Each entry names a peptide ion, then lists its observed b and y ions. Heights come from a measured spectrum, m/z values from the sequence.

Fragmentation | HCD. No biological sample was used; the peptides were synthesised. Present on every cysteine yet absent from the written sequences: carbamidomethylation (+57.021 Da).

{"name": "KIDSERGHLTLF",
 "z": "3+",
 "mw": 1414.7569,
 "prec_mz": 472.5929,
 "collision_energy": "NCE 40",
 "peak_list": [[166.086, 999, "y1"], [242.186, 53, "b2"], [279.170, 199, "y2"], [357.213, 54, "b3"], [365.198, 24, "b6^2"], [393.709, 15, "b7^2"], [444.245, 9, "b4"], [462.238, 778, "b8^2"], [518.780, 205, "b9^2"], [530.283, 18, "y9^2"], [569.304, 62, "b10^2"], [573.288, 8, "b5"], [729.389, 16, "b6"], [786.410, 28, "b7"], [923.469, 101, "b8"], [1036.553, 6, "b9"]]}

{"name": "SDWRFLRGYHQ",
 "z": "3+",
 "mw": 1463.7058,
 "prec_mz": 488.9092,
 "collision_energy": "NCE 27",
 "peak_list": [[147.076, 485, "y1"], [203.066, 18, "b2"], [284.135, 18, "y2"], [460.741, 9, "y7^2"], [481.254, 23, "b7^2"], [504.220, 13, "y4"], [509.764, 14, "b8^2"], [591.296, 110, "b9^2"], [631.831, 23, "y9^2"], [659.826, 999, "b10^2"], [660.321, 641, "y5"], [689.344, 8, "y10^2"]]}

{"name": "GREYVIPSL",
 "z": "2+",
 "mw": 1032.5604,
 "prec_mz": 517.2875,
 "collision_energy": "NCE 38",
 "peak_list": [[132.102, 147, "y1"], [214.130, 40, "b2"], [219.134, 261, "y2"], [316.187, 572, "y3"], [343.172, 57, "b3"], [506.236, 242, "b4"], [605.304, 999, "b5"], [691.403, 313, "y6"], [718.388, 574, "b6"], [902.473, 39, "b8"]]}

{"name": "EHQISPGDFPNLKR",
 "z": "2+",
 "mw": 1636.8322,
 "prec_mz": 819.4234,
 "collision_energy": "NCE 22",
 "peak_list": [[175.119, 195, "y1"], [267.109, 605, "b2"], [395.167, 541, "b3"], [508.251, 537, "b4"], [595.283, 463, "b5"], [627.394, 71, "y5"], [686.373, 348, "y12^2"], [754.902, 342, "y13^2"], [774.462, 814, "y6"], [864.385, 567, "b8"], [1043.563, 999, "y9"], [1130.595, 760, "y10"], [1243.679, 340, "y11"], [1371.738, 261, "y12"]]}

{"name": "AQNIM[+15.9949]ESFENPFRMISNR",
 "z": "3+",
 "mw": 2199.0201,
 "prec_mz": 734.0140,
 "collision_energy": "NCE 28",
 "peak_list": [[175.119, 105, "y1"], [200.103, 632, "b2"], [314.146, 381, "b3"], [427.230, 43, "b4"], [510.774, 69, "y8^2"], [567.795, 174, "y9^2"], [632.317, 97, "y10^2"], [705.851, 131, "y11^2"], [749.367, 479, "y12^2"], [813.888, 500, "y13^2"], [887.406, 999, "y14^2"], [943.948, 311, "y15^2"], [1000.969, 956, "y16^2"]]}

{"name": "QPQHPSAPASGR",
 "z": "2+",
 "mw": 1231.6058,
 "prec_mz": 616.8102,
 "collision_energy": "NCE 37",
 "peak_list": [[175.119, 38, "y1"], [226.119, 11, "b2"], [232.140, 12, "y2"], [354.177, 13, "b3"], [371.696, 44, "y8^2"], [440.225, 56, "y9^2"], [487.262, 118, "y5"], [558.299, 49, "y6"], [645.331, 94, "y7"], [742.384, 999, "y8"], [879.443, 124, "y9"], [1007.502, 144, "y10"]]}

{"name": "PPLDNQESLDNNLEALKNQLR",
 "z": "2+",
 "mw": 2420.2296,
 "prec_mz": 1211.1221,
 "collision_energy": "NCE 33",
 "peak_list": [[175.119, 586, "y1"], [288.203, 114, "y2"], [308.197, 129, "b3"], [416.262, 159, "y3"], [423.224, 999, "b4"], [530.305, 469, "y4"], [537.267, 125, "b5"], [658.399, 500, "y5"], [665.325, 413, "b6"], [771.484, 203, "y6"], [794.368, 373, "b7"], [842.521, 634, "y7"], [881.400, 136, "b8"], [971.563, 389, "y8"], [994.484, 153, "b9"], [1000.014, 211, "y17^2"], [1084.647, 155, "y9"], [1109.511, 699, "b10"], [1162.596, 911, "y20^2"], [1312.733, 845, "y11"], [1427.760, 467, "y12"], [1627.876, 165, "y14"]]}

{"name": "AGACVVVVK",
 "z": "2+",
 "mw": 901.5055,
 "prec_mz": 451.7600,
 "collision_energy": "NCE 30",
 "peak_list": [[129.066, 669, "b2"], [147.113, 355, "y1"], [200.103, 214, "b3"], [246.181, 353, "y2"], [345.250, 360, "y3"], [352.212, 433, "y6^2"], [360.134, 72, "b4"], [387.731, 184, "y7^2"], [416.241, 47, "y8^2"], [444.318, 466, "y4"], [459.202, 67, "b5"], [543.386, 746, "y5"], [558.270, 89, "b6"], [657.339, 49, "b7"], [703.417, 999, "y6"], [756.407, 10, "b8"], [774.454, 360, "y7"], [831.476, 429, "y8"]]}

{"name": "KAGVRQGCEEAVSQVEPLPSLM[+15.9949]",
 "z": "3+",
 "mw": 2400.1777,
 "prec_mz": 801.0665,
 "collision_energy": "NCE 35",
 "peak_list": [[166.053, 999, "y1"], [200.139, 37, "b2"], [279.137, 359, "y2"], [366.169, 78, "y3"], [463.222, 720, "y4"], [512.330, 24, "b5"], [558.267, 63, "b10^2"], [576.306, 24, "y5"], [593.785, 216, "b11^2"], [643.320, 181, "b12^2"], [673.359, 60, "y6"], [686.836, 94, "b13^2"], [750.865, 261, "b14^2"], [800.399, 144, "b15^2"], [864.920, 210, "b16^2"], [913.447, 55, "b17^2"], [969.989, 62, "b18^2"], [986.484, 28, "b9"], [1115.526, 40, "b10"], [1186.563, 56, "b11"], [1285.632, 67, "b12"], [1286.666, 32, "y12"]]}

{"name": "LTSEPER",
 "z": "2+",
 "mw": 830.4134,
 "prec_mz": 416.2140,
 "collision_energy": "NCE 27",
 "peak_list": [[175.119, 80, "y1"], [215.139, 228, "b2"], [309.148, 12, "y5^2"], [359.672, 35, "y6^2"], [401.214, 324, "y3"], [530.257, 93, "y4"], [617.289, 999, "y5"], [718.337, 387, "y6"]]}

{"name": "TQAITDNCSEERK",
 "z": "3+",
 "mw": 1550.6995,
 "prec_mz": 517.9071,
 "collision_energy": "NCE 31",
 "peak_list": [[147.113, 34, "y1"], [230.114, 359, "b2"], [301.151, 105, "b3"], [303.214, 28, "y2"], [324.669, 31, "y5^2"], [404.685, 26, "y6^2"], [414.235, 28, "b4"], [432.257, 33, "y3"], [461.706, 106, "y7^2"], [519.219, 95, "y8^2"], [569.743, 471, "y9^2"], [626.285, 249, "y10^2"], [630.309, 28, "b6"], [648.331, 134, "y5"], [661.804, 999, "y11^2"], [808.362, 51, "y6"], [922.405, 41, "y7"], [1037.432, 57, "y8"], [1138.479, 91, "y9"]]}